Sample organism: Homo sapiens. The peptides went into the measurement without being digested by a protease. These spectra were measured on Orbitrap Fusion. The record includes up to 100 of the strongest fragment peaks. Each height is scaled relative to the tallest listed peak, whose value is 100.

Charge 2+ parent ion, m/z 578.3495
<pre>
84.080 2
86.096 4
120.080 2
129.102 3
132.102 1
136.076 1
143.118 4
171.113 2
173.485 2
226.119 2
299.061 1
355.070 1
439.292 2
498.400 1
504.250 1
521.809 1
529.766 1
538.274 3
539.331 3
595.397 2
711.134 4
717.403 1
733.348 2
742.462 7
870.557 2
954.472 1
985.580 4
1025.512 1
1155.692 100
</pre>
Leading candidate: GLDKFRPPLL, 99%
PTMs: none
Formula: C55H90N14O13
Monoisotopic mass: 1154.6812 Da
Precursor error: +2.8 ppm
Backbone bonds with an ion: 6 of 9
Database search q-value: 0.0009
Protein match: WD repeat-containing protein 7 (WDR7, Q9Y4E6)
Organism: Homo sapiens
Precursor neutral mass: 1154.684 Da
Matched peaks:
84.080: immonium K-NH3
86.096: immonium L/I
120.080: immonium F
132.102: y1
143.118: a2
171.113: b2
439.292: y4
595.397: y5
717.403: b6
742.462: y6
870.557: y7
985.580: y8
1155.692: parent